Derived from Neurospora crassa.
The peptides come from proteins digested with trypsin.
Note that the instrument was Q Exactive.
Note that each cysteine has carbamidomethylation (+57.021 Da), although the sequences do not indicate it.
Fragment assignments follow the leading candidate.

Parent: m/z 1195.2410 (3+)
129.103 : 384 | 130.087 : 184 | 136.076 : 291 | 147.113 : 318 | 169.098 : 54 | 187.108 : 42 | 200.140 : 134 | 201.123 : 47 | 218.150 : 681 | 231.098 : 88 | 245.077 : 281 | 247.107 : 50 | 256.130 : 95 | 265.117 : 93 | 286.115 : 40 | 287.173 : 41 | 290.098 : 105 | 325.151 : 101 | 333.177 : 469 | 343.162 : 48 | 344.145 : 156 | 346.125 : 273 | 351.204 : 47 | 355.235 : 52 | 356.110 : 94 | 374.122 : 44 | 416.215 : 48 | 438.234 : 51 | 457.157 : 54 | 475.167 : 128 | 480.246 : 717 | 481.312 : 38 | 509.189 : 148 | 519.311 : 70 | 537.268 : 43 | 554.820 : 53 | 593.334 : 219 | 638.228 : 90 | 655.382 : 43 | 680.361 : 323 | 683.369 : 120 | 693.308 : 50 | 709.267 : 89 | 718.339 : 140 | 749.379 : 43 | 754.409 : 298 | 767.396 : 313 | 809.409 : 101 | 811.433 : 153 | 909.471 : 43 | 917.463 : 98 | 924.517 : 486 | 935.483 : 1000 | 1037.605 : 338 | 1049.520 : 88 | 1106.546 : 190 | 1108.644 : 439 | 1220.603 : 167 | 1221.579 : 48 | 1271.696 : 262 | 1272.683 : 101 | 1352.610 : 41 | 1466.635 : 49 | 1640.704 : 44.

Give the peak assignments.
y1	147.11
y2	218.15
y3	333.18
y4	480.25
y5	593.33
y6	680.36
y7	767.40
y9	935.48
y10	1049.52
y11	1106.55
y12	1220.60
y14	1466.64
y16	1640.70
b2	200.14
b3	287.17
b4	416.22
b7	683.37
b8	754.41
b9	811.43
b10	924.52
b11	1037.61
b11(2+)	519.31
b12	1108.64
b12(2+)	554.82
b13	1271.70
y1-18	129.10
y1-17	130.09
y2-17	201.12
y7-18	749.38
y9-18	917.46
a7	655.38
int. PA	169.10
int. VS	187.11
int. TE	231.10
int. ED	245.08
int. YT-18	247.11
int. PAS	256.13
int. YT	265.12
int. NGN	286.12
int. SSD	290.10
int. PASS	343.16
int. DEV	344.15
int. TED	346.13
int. LAGI	355.24
int. EDE-18	356.11
int. EDE	374.12
int. TEDE	475.17
int. YTED	509.19
Imm-Y	136.08

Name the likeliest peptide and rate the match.
KASEGPLAGILAYTEDEVVSSDMNGNPASSIFDAK, 0.99

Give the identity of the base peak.
Ion y9 is the peak at m/z 935.483: the last 9 residues (PASSIFDAK), charge 1+.

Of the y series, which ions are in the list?
y1, y2, y3, y4, y5, y6, y7, y9, y10, y11, y12, y14 and y16.